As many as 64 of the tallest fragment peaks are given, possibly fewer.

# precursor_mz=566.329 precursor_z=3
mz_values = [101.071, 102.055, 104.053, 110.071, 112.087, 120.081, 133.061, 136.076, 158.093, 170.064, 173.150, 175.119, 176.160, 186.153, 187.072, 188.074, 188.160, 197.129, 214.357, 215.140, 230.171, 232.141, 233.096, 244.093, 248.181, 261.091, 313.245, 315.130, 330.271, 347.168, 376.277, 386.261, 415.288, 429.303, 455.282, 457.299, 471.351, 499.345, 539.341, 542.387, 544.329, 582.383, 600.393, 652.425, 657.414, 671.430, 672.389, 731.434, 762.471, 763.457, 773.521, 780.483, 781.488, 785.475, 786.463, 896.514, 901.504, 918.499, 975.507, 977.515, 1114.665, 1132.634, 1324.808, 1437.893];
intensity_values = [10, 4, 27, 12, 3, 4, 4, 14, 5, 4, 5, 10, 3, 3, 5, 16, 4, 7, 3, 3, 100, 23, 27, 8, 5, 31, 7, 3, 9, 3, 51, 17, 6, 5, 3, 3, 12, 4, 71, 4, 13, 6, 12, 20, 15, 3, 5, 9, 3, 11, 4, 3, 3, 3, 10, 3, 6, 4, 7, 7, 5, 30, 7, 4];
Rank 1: MELK(+229.16)ADQLYK(+229.16) 99%
Mods: a TMT 6/10/11-plex tag on K4 and a TMT 6/10/11-plex tag on K10
Elemental formula: C71[13C]8H131N15[15N]2O21S
Theoretical neutral mass: 1695.9635 Da
Bond coverage: 6 of 9
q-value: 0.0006
Measured neutral mass: 1695.965 Da
Stretches of unproven order: M1-E2, L3-K4, A5-D6
Labelled peaks:
- y1, 376.277
- y2, 539.341
- y3, 652.425
- y4, 780.483
- b2, 261.091
- b4, 731.434
- y4-H2O, 762.471
- y4-NH3, 763.457
- a2, 233.096
- internal ADQ, 315.130
- internal LK(+229.16)A, 542.387
- internal K(+229.16)AD, 544.329
- internal ELK(+229.16)-H2O, 582.383
- internal ELK(+229.16), 600.393
- internal LK(+229.16)AD, 657.414
- internal ELK(+229.16)A, 671.430
- internal K(+229.16)ADQ, 672.389
- Q immonium, 101.071
- E immonium, 102.055
- M immonium, 104.053
- Y immonium, 136.076
- intact tag, 230.171
- y4 M+1, 781.488

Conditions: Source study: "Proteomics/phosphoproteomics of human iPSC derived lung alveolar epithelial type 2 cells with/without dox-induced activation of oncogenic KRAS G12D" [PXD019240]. Organism of origin: Homo sapiens. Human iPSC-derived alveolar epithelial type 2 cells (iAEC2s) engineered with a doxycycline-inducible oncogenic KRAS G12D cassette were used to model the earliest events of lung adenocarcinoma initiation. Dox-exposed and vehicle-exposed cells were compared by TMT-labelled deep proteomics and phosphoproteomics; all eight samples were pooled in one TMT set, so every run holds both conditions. Conditions of this sample: strain: iPSC line with NKX2-1 GFP and SFTPC tdTomato reporters; material: iPSC-derived alveolar epithelial type 2 cells; genotype: doxycycline-inducible KRAS G12D in AAVS1; extract: whole proteome; tmt mix: doxycycline vs vehicle. Enzymatic digestion was performed using trypsin. Spectra were acquired on Q Exactive HF-X. Note that fragments of known charge are reported as if singly charged.